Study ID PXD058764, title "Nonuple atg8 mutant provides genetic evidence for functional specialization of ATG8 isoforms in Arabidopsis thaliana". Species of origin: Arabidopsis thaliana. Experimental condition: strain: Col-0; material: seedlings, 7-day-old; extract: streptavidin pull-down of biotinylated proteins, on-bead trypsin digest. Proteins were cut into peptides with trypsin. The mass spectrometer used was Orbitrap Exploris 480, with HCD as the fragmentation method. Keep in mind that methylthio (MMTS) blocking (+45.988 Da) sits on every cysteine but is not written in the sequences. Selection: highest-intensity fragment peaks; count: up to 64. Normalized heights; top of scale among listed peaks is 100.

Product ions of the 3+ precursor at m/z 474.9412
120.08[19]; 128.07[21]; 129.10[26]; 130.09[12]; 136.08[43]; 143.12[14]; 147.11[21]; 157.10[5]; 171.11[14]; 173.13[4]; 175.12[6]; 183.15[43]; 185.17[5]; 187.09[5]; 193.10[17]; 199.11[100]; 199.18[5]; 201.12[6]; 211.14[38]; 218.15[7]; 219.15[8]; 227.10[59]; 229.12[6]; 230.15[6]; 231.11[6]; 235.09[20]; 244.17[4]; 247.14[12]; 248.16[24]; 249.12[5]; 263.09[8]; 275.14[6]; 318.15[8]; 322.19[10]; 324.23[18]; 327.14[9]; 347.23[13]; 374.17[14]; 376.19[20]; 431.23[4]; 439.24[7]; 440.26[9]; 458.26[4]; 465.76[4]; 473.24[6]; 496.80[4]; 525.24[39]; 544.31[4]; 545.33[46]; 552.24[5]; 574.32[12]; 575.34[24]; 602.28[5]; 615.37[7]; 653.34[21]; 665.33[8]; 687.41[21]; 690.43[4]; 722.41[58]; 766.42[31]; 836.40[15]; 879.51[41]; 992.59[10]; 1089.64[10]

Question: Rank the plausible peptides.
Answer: IGYPIIIKPTHGGG (prob. 0.99)

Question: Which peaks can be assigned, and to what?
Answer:
immonium Y 136.08
a2 143.12
b2 171.11
int(GYP) 318.15
int(PII) 324.23
y4 327.14
b4 431.23
y9^2 440.26
y10^2 496.80
y6 525.24
b5 544.31
y11^2 545.33
y7 653.34
y8 766.42
y9 879.51
y10 992.59
y11 1089.64